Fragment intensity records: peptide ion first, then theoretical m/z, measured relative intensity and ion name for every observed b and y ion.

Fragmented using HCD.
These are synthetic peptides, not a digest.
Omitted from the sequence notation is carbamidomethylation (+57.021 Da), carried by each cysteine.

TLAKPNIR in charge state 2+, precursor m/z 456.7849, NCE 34
<peaks>
175.119 = 69 y1+
215.139 = 8 b2+
286.176 = 100 b3+
288.203 = 19 y2+
402.246 = 4 y3+
414.271 = 3 b4+
</peaks>

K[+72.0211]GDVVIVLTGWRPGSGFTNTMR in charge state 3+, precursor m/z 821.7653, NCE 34
<peaks>
175.119 = 19 y1+
258.145 = 23 b2+
286.158 = 1 b5++
306.159 = 2 y2+
373.172 = 92 b3+
407.207 = 1 y3+
472.240 = 27 b4+
499.300 = 1 b9++
521.250 = 2 y4+
534.251 = 1 y10++
571.309 = 11 b5+
612.301 = 2 y11++
684.393 = 6 b6+
705.341 = 2 y12++
733.852 = 16 y13++
783.461 = 1 b7+
784.375 = 19 y14++
826.388 = 2 y7+
840.917 = 48 y15++
890.452 = 66 y16++
946.994 = 100 y17++
970.441 = 2 y9+
996.528 = 81 y18++
1046.062 = 22 y19++
1067.494 = 25 y10+
1103.576 = 25 y20++
1132.086 = 31 y21++
</peaks>

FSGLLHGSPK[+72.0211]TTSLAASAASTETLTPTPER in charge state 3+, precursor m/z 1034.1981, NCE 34
<peaks>
175.119 = 16 y1+
401.214 = 26 y3+
502.262 = 4 y4+
548.793 = 5 b10++
599.315 = 96 y5+
599.317 = 96 b11++
649.841 = 7 b12++
655.356 = 9 b6+
693.357 = 6 b13++
700.362 = 100 y6+
712.378 = 5 b7+
749.899 = 6 b14++
785.417 = 11 b15++
799.410 = 29 b8+
813.446 = 19 y7+
820.936 = 7 b16++
864.452 = 8 b17++
914.494 = 45 y8+
1043.537 = 32 y9+
1096.579 = 28 b10+
1144.574 = 36 b23++
1144.584 = 36 y10+
1197.626 = 12 b11+
1231.616 = 62 y11+
1298.674 = 6 b12+
1302.654 = 64 y12+
1373.691 = 27 y13+
1385.706 = 9 b13+
1460.723 = 29 y14+
1498.790 = 5 b14+
1531.760 = 16 y15+
1569.827 = 12 b15+
1602.797 = 10 y16+
1640.864 = 10 b16+
1727.896 = 5 b17+
1798.933 = 5 b18+
</peaks>

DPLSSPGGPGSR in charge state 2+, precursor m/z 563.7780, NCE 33
<peaks>
175.119 = 50 y1+
213.087 = 33 b2+
314.164 = 6 y7++
326.171 = 28 b3+
357.680 = 3 y8++
413.203 = 11 b4+
416.225 = 4 y4+
457.738 = 3 y10++
473.247 = 12 y5+
506.265 = 2 y11++
530.268 = 8 y6+
597.288 = 2 b6+
627.321 = 98 y7+
714.353 = 51 y8+
801.385 = 100 y9+
914.469 = 19 y10+
</peaks>

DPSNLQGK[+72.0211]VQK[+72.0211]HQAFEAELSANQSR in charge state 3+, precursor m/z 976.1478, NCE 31
<peaks>
175.119 = 33 y1+
213.087 = 31 b2+
262.151 = 7 y2+
300.119 = 44 b3+
390.210 = 10 y3+
414.162 = 43 b4+
488.246 = 3 y9++
504.252 = 5 y4+
527.246 = 85 b5+
575.290 = 29 y5+
655.305 = 37 b6+
662.322 = 60 y6+
670.346 = 2 b11++
725.850 = 4 y13++
738.876 = 12 b12++
775.406 = 29 y7+
794.379 = 29 y14++
838.424 = 8 b14++
894.437 = 10 y15++
904.448 = 55 y8+
911.958 = 2 b15++
912.442 = 21 b8+
975.485 = 62 y9+
1008.001 = 27 y17++
1011.511 = 7 b9+
1076.519 = 4 b18++
1104.528 = 52 y10+
1108.059 = 20 y18++
1136.569 = 100 y19++
1139.569 = 6 b10+
1200.599 = 36 y20++
1212.095 = 6 b21++
1251.596 = 17 y11+
1257.141 = 22 y21++
1314.162 = 17 y22++
1322.634 = 33 y12+
1357.678 = 8 y23++
1450.692 = 19 y13+
1787.867 = 1 y15+
</peaks>

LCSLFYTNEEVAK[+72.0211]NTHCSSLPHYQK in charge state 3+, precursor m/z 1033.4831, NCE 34
<peaks>
147.113 = 6 y1+
275.171 = 6 y2+
438.235 = 30 y3+
575.294 = 16 y4+
672.346 = 100 y5+
785.430 = 7 y6+
959.495 = 17 y8+
</peaks>

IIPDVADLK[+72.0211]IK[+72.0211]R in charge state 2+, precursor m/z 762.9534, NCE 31
<peaks>
175.119 = 100 y1+
227.175 = 29 b2+
375.235 = 8 y2+
488.319 = 18 y3+
519.297 = 10 b9++
601.343 = 8 y9++
649.869 = 51 y10++
688.435 = 20 y4+
706.411 = 2 y11++
801.519 = 18 y5+
916.546 = 41 y6+
987.583 = 49 y7+
1086.652 = 21 y8+
1298.731 = 50 y10+
1350.788 = 4 b11+
</peaks>

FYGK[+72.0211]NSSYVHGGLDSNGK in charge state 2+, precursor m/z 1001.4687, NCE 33
<peaks>
147.113 = 7 y1+
204.134 = 37 y2+
311.139 = 31 b2+
318.177 = 15 y3+
405.209 = 53 y4+
442.715 = 8 y9++
520.236 = 27 y5+
568.277 = 15 b4+
690.342 = 18 y7+
747.363 = 100 y8+
884.422 = 94 y9+
983.490 = 13 y10+
1146.554 = 19 y11+
1233.586 = 21 y12+
1320.618 = 21 y13+
1434.661 = 33 y14+
1691.798 = 13 y16+
</peaks>

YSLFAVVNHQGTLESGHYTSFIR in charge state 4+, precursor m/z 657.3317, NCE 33
<peaks>
175.119 = 76 y1+
251.103 = 57 b2+
288.203 = 17 y2+
312.179 = 13 y5++
364.187 = 14 b3+
462.240 = 23 y7++
490.751 = 12 y8++
522.303 = 19 y4+
534.267 = 26 y9++
578.285 = 19 y15+++
598.788 = 12 y10++
616.299 = 8 y16+++
623.351 = 60 y5+
649.322 = 20 y17+++
682.345 = 31 y18+++
706.024 = 37 y19+++
734.365 = 35 y13++
755.047 = 37 y20+++
786.414 = 100 y6+
792.741 = 20 y21+++
798.394 = 21 y14++
821.752 = 13 y22+++
866.924 = 46 y15++
923.473 = 15 y7+
923.945 = 49 y16++
973.479 = 32 y17++
980.495 = 31 y8+
1023.014 = 9 y18++
1058.532 = 26 y19++
1067.527 = 39 y9+
1132.066 = 12 y20++
1196.569 = 16 y10+
1467.723 = 33 y13+
1595.781 = 13 y14+
</peaks>

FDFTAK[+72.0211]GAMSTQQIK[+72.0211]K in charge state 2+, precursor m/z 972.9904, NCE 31
<peaks>
147.113 = 33 y1+
263.103 = 19 b2+
347.229 = 100 y2+
410.171 = 8 b3+
460.313 = 12 y3+
521.239 = 1 b9++
582.256 = 2 b5+
582.308 = 23 y10++
588.372 = 6 y4+
716.430 = 6 y5+
717.885 = 1 y12++
743.338 = 2 b13++
782.372 = 3 b6+
817.478 = 6 y6+
839.393 = 1 b7+
904.510 = 9 y7+
1035.550 = 7 y8+
1041.471 = 1 b9+
1106.587 = 4 y9+
1163.609 = 33 y10+
1229.551 = 1 b11+
1357.609 = 3 b12+
1363.725 = 14 y11+
1434.762 = 5 y12+
1535.810 = 1 y13+
1682.878 = 1 y14+
</peaks>